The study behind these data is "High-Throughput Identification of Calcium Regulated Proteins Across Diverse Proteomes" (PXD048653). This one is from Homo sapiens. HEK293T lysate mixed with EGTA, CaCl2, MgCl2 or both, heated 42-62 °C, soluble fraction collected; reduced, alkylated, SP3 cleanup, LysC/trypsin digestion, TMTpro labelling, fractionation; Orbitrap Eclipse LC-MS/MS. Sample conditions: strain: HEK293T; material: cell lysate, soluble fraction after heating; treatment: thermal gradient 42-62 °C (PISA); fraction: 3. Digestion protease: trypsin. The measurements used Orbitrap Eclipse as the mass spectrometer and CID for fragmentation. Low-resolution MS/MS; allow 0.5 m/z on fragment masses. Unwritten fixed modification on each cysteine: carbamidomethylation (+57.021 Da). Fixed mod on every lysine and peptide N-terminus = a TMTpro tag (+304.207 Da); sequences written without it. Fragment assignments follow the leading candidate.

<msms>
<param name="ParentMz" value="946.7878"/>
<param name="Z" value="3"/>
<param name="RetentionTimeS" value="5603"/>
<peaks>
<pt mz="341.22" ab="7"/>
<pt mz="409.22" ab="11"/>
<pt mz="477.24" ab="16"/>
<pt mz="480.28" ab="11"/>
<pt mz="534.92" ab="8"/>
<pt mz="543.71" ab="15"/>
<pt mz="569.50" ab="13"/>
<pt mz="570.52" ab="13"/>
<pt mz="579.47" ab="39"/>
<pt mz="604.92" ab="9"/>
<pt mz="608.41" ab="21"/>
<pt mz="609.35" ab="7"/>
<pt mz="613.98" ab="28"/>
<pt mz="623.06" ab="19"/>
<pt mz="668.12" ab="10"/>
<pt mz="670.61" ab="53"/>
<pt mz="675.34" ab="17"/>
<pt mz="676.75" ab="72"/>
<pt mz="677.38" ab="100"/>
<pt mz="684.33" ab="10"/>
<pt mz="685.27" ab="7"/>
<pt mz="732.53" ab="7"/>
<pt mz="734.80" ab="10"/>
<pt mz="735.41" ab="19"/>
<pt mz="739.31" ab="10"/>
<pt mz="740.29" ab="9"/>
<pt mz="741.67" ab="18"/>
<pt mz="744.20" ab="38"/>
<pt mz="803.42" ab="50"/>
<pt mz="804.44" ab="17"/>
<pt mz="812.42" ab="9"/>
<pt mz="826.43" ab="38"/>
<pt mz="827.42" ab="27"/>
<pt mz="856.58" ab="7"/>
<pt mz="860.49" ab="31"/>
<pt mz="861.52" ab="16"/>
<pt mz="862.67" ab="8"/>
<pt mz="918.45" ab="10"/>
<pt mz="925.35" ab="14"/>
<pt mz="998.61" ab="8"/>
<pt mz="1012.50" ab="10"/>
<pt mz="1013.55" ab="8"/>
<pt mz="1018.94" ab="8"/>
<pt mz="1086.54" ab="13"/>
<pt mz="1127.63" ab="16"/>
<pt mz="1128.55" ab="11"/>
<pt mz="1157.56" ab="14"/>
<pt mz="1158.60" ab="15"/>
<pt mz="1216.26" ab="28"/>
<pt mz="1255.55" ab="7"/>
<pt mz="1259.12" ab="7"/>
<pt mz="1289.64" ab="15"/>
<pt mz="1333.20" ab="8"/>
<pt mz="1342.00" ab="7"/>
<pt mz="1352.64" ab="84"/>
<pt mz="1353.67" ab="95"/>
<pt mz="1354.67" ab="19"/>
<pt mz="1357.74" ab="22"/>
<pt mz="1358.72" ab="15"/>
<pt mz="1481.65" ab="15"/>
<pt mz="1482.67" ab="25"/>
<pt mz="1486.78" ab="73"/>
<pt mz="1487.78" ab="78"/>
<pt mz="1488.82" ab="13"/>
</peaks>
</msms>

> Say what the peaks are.
409.22 = y(3), 477.24 = b(2), 480.28 = y(4), 579.47 = b(10) 2+, 608.41 = y(5), 609.35 = y(5) isotope, 675.34 = b(4), 676.75 = y(13) 2+, 739.31 = y(6), 741.67 = y(14) 2+, 744.20 = b(13) 2+, 803.42 = b(6), 804.44 = b(6) isotope, 826.43 = y(7), 856.58 = b(16) 2+, 860.49 = b(7), 861.52 = b(7) isotope, 925.35 = y(8), 1012.50 = y(9), 1013.55 = y(9) isotope, 1018.94 = y(20) 2+, 1086.54 = b(9), 1127.63 = y(10), 1128.55 = y(10) isotope, 1157.56 = b(10), 1255.55 = y(12), 1352.64 = y(13), 1357.74 = b(12), 1358.72 = b(12) isotope, 1481.65 = y(14), 1486.78 = b(13), 1487.78 = b(13) isotope

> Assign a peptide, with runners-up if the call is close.
GDPTGAGPEASLEPGADSVSMQAFSR
Confidence in the match: 0.99

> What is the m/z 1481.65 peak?
The annotation at m/z 1481.65 is y(14), which stands for the last 14 residues (EPGADSVSMQAFSR), charge 1+.